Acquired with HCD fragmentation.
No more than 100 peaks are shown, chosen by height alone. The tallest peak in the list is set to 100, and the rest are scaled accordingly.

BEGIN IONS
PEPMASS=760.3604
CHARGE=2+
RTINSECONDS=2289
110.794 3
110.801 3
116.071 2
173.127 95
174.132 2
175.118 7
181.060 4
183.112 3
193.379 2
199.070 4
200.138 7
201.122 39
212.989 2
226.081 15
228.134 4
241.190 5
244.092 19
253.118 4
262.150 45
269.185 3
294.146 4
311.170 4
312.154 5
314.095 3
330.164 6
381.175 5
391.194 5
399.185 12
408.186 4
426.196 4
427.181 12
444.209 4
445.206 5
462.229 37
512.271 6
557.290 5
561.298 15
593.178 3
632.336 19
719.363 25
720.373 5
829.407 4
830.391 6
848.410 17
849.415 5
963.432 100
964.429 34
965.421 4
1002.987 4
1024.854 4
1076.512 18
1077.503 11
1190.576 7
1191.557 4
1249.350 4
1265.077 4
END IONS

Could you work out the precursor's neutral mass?
Evaluating 2 × (m/z − 1.00728) gives 1518.706 Da.

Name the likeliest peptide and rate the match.
SLENIDESAVAESR
P(correct): 0.99

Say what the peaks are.
175.118 is y1, 262.150 is y2, 391.194 is y3, 462.229 is y4, 561.298 is y5, 632.336 is y6, 719.363 is y7, 848.410 is y8, 963.432 is y9, 1076.512 is y10, 1190.576 is y11, 201.122 is b2, 330.164 is b3, 444.209 is b4, 557.290 is b5, 445.206 is y4-NH3, 830.391 is y8-H2O, 183.112 is b2-H2O, 312.154 is b3-H2O, 426.196 is b4-H2O, 427.181 is b4-NH3, 173.127 is a2, 200.138 is internal-NI-CO, 226.081 is internal-EN-H2O, 228.134 is internal-NI, 244.092 is internal-EN, 174.132 is a2 isotope, 849.415 is y8 isotope, 964.429 is y9 isotope

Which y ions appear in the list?
y1, y2, y3, y4, y5, y6, y7, y8, y9, y10 and y11.